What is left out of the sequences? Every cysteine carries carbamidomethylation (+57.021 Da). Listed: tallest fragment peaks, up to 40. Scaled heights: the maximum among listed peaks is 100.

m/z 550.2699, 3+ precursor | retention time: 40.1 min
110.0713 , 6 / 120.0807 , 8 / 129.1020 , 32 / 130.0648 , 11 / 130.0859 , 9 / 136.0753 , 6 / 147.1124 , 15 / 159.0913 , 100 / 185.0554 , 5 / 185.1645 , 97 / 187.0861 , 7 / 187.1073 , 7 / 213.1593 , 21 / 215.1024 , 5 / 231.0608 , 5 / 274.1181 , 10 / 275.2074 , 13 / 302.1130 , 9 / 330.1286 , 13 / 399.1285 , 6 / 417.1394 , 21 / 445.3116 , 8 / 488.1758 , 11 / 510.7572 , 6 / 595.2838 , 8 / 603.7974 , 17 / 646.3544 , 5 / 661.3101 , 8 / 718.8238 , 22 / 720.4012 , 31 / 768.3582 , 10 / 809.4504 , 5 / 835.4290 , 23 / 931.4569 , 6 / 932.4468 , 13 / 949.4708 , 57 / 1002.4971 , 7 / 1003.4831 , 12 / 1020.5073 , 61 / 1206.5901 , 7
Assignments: 147.1124 = y1 +K; 275.2074 = y2 +K; 445.3116 = y4 +GL; 720.4012 = y6 +GW[+31.9898]; 835.4290 = y7 +D; 949.4708 = y8 +N; 1020.5073 = y9 +A; 510.7572 = y9++; 1206.5901 = y10 +W; 603.7974 = y10++; 661.3101 = y11++ +D; 718.8238 = y12++ +D; 768.3582 = y13++ +V; 213.1593 = b2 +IV; 129.1020 = y1-H2O; 130.0859 = y1-NH3; 646.3544 = y5-NH3; 931.4569 = y8-H2O; 932.4468 = y8-NH3; 1002.4971 = y9-H2O; 1003.4831 = y9-NH3; 595.2838 = y10-NH3++; 185.1645 = a2; 187.1073 = internal-VD-CO; 215.1024 = internal-VD; 231.0608 = internal-DD; 274.1181 = internal-DW-CO; 302.1130 = internal-DW; 330.1286 = internal-VDD; 417.1394 = internal-DDW; 488.1758 = internal-DDWA; 159.0913 = W immonium
Proposed peptide: IVDDWANDGW[+31.9898]GLKK, probable
Mods: dioxidation on W10; Molecular formula: C74H109N19O24; Calculated mass: 1647.7893 Da; Cleavages seen: 11 of 13; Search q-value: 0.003; Taxon: Homo sapiens; Observed mass: 1647.788 Da; Order taken from the database: G9-W10, G11-L12

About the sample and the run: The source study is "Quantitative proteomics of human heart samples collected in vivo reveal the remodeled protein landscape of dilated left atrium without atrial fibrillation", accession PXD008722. Origin (species): Homo sapiens. Sample details: material: right atrium biopsy; clinical group: mitral valve regurgitation; fraction: 11. Digestion was done with trypsin. Fragmentation: HCD; instrument: Q Exactive.